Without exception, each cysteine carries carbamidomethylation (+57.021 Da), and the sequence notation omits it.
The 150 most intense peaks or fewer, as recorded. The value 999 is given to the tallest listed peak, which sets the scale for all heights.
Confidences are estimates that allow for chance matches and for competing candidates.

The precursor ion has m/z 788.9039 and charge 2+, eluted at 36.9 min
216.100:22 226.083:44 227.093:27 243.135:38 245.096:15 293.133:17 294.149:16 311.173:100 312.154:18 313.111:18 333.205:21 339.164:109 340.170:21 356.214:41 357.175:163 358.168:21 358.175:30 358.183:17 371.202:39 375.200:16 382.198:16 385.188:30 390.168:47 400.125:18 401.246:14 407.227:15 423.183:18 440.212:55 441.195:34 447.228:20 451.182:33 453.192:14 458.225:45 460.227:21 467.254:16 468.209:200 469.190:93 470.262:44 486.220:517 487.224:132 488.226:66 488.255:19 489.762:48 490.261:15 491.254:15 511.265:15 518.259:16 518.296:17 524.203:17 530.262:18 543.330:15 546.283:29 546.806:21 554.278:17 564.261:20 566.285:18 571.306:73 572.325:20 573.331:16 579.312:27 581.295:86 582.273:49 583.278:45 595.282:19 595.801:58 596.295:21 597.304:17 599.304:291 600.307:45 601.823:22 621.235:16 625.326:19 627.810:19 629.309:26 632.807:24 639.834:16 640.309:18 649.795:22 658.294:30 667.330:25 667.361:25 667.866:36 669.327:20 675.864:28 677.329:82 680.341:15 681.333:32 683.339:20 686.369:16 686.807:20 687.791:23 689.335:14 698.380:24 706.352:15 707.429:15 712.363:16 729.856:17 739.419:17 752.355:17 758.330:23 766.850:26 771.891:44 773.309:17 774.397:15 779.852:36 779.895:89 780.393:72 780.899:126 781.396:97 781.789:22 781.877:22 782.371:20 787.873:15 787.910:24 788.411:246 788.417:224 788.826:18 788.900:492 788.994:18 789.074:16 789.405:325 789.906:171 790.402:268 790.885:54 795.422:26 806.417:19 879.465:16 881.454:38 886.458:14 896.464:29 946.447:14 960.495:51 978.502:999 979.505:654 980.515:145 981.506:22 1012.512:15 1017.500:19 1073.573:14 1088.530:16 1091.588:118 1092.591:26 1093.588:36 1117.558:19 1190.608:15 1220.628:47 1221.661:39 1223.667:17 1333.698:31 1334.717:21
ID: ENIEIPSIYFSHK
Confidence: 99%
Also possible: none
Mods: none
Monoisotopic mass: 1575.7933 Da
Explained intensity: 67%
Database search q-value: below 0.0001
Observed mass: 1575.793 Da
Order taken from the database: E1-N2, S7-I8, Y9-F10, S11-K13
Annotated peaks: 216.100 a2 | 226.083 b2-H2O | 243.135 int(IE) | 339.164 b3-H2O | 340.170 b3-H2O+i | 357.175 b3 | 371.202 y3 | 458.225 a4 | 468.209 b4-H2O | 469.190 b4-NH3 | 470.262 int(NIEI) | 486.220 b4 | 487.224 b4+i | 488.226 b4+2i | 489.762 y8(2+) | 490.261 y8(2+)+i | 571.306 a5 | 581.295 b5-H2O | 582.273 b5-NH3 | 599.304 b5 | 600.307 b5+i | 667.361 y11(2+) | 667.866 y11(2+)+i | 681.333 y5 | 779.895 precursor-H2O(2+) | 780.393 precursor-H2O(2+)+i | 780.899 precursor-H2O(2+)+2i | 781.396 precursor-H2O(2+)+3i | 788.900 precursor(2+) | 789.405 precursor(2+)+i | 789.906 precursor(2+)+2i | 790.402 precursor(2+)+3i | 881.454 y7 | 896.464 b8 | 960.495 y8-H2O | 978.502 y8 | 979.505 y8+i | 980.515 y8+2i | 1073.573 y9-H2O | 1091.588 y9 | 1092.591 y9+i | 1220.628 y10 | 1333.698 y11

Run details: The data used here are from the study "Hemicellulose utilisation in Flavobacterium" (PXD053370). The biological source of the sample is Flavobacterium sp. F52. Cultures harvested at mid-late growth, lysed by boiling in LDS buffer, single SDS-PAGE gel band excised, reduced/alkylated, trypsin digested; nanoLC-ESI-MS/MS on Orbitrap Fusion, 60 min gradient, 25 cm column; MaxQuant LFQ. Conditions of this sample: strain: DSM2064 (UW101); material: whole cells; medium: minimal A medium with xyloglucan. Digestion was done with trypsin. Which instrument? Orbitrap Fusion.